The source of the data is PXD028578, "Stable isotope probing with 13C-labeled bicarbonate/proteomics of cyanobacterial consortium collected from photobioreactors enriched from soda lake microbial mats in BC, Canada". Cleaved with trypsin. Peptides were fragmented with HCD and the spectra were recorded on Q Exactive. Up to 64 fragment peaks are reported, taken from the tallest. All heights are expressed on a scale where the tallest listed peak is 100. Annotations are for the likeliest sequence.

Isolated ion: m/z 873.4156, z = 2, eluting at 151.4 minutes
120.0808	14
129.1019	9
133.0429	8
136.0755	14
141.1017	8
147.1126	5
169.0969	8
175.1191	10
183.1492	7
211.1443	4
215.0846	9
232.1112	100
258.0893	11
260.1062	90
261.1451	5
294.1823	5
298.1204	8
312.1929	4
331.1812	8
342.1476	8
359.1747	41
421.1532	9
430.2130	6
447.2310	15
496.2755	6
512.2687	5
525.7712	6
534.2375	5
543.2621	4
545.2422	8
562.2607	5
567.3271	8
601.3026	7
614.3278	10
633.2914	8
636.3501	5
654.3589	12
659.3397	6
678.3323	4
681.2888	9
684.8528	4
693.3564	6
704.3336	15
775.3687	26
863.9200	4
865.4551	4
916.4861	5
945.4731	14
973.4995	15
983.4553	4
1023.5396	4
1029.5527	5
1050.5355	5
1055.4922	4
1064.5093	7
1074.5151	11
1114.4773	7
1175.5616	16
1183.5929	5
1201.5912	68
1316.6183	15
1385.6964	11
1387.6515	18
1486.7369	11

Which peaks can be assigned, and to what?
ion	m/z
y1-H2O+	129.1019
a1+	133.0429
immonium Y	136.0755
y1+	147.1126
a2+	232.1112
b2+	260.1062
a3+	331.1812
b3+	359.1747
b4+	430.2130
y4+	496.2755
PMGSGL internal	543.2621
b5+	545.2422
y11++	601.3026
y5+	659.3397
y8+	916.4861
y9+	973.4995
y11-H2O+	1183.5929
y11+	1201.5912
y12+	1316.6183
y13+	1387.6515
y14+	1486.7369

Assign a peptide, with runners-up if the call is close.
  C[Carbamidomethyl]VVADPMGSGLYSYVK - 0.99

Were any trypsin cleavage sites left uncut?
None were missed.

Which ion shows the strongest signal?
The peak at m/z 232.1112 comes from a2+, that is, the first 2 residues (CV), charge 1+, minus CO.

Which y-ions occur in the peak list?
y1, y4, y5, y8, y9, y11, y12, y13 and y14.

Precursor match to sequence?
Error +0.1 ppm vs. calculated m/z 873.4155.